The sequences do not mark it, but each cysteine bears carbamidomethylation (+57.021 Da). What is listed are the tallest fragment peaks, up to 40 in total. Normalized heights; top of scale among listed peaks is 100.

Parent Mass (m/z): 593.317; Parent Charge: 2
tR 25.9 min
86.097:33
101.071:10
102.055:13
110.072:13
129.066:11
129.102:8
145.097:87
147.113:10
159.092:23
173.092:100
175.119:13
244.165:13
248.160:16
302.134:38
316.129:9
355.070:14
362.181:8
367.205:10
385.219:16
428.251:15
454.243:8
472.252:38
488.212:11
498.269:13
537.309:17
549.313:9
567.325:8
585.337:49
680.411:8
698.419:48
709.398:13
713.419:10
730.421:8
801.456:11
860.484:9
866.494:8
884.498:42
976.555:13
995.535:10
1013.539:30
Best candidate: TAEWLLSHTK [high, 99%]
Calculated mass: 1184.6190 Da
Bond coverage: 8 of 9
From protein: Purine nucleoside phosphorylase (PNP, P00491)
Position in protein: 13-22
Species: Homo sapiens
Observed mass: 1184.619 Da
Ion assignments: 173.092 (b2), 145.097 (a2), 585.337 (y5), 698.419 (y6), 884.498 (y7), 472.252 (y4), 302.134 (b3), 86.097 (imm. L/I), 1013.539 (y8), 159.092 (imm. W), 385.219 (y3), 248.160 (y2), 102.055 (imm. E), 498.269 (y8-H2O++), 110.072 (imm. H), 488.212 (b4), 995.535 (y8-H2O), 367.205 (y3-H2O), 147.113 (y1), 316.129 (int EW), 129.102 (y1-H2O), 567.325 (y5-H2O), 680.411 (y6-H2O), 866.494 (y7-H2O), 454.243 (y4-H2O)

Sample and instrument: Taxonomy: Homo sapiens. Experimental condition: run type: fraction series; strain: Hep3B; material: cells; health: hepatocellular carcinoma; method: Q Exactive, data-dependent LC-MS/MS; fraction: fraction 10. Fragmentation mode: HCD.